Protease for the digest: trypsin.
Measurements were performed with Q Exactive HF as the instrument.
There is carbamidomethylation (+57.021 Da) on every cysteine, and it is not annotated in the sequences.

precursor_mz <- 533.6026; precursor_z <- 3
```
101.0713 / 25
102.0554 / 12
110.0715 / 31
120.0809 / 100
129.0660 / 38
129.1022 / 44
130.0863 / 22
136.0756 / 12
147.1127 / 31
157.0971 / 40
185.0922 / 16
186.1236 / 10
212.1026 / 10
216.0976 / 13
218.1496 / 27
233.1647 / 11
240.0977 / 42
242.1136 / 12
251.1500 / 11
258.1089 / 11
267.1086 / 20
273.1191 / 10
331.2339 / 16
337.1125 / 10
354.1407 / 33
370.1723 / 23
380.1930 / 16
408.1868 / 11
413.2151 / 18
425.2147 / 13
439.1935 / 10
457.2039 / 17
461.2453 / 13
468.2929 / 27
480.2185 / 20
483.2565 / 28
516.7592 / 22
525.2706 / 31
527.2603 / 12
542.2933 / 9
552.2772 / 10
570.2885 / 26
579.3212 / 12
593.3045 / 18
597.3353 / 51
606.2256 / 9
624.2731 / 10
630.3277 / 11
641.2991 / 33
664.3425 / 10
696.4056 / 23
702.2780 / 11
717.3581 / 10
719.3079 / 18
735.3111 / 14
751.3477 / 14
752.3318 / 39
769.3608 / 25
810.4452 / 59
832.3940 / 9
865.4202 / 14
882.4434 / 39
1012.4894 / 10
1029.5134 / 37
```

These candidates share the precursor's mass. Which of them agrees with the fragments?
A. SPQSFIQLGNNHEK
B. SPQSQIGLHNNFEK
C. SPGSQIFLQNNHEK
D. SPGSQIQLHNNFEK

C
Matched ions (b and y): 5 for A, 2 for B, 12 for C and 6 for D.

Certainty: 99%
Annotated peaks: 101.0713 is Imm-Q; 102.0554 is Imm-E; 110.0715 is Imm-H; 120.0809 is Imm-F; 129.1022 is y1-H2O; 130.0863 is y1-NH3; 147.1127 is y1; 157.0971 is a2; 185.0922 is b2; 216.0976 is SQ internal; 242.1136 is b3; 267.1086 is HE internal; 273.1191 is GSQ internal; 370.1723 is PGSQ internal; 413.2151 is y3; 439.1935 is b5-H2O; 457.2039 is b5; 483.2565 is PGSQI internal; 527.2603 is y4; 542.2933 is a6; 552.2772 is b6-H2O; 570.2885 is b6; 624.2731 is y5-NH3; 630.3277 is PGSQIF internal; 641.2991 is y5; 717.3581 is b7; 751.3477 is y6-H2O; 752.3318 is y6-NH3; 769.3608 is y6; 865.4202 is y7-NH3; 882.4434 is y7; 1012.4894 is y8-NH3; 1029.5134 is y8